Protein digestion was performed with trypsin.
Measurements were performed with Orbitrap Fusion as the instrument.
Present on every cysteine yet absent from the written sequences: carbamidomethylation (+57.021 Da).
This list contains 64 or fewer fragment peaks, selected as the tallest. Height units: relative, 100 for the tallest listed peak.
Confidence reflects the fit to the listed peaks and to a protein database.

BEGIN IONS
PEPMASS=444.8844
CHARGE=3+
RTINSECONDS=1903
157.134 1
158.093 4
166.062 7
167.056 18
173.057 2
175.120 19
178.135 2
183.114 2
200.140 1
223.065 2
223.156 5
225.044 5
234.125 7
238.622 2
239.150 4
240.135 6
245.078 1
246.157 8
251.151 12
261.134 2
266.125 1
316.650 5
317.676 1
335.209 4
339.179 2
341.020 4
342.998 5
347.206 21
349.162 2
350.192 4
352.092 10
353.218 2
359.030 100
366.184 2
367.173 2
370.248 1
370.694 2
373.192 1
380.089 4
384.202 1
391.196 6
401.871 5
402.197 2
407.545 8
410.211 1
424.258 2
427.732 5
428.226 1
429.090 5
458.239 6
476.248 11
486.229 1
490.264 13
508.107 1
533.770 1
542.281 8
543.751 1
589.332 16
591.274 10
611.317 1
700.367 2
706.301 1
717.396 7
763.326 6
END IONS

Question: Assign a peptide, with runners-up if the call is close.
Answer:
1. QKLAEGDDETAR (99%)

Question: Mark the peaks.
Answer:
175.120: y1
246.157: y2
347.206: y3
476.248: y4
591.274: y5
706.301: y6
763.326: y7
402.197: y11³⁺
370.248: b3
158.093: y1-NH3
458.239: y4-H2O
239.150: b2-H2O
240.135: b2-NH3
353.218: b3-NH3
424.258: b4-NH3
Likely interfering peptide: LHGATHQVVTDR, 3+, precursor 445.24. Ions: b2 251.151, y3 391.196, y4 490.264, y5 589.332, y6 717.396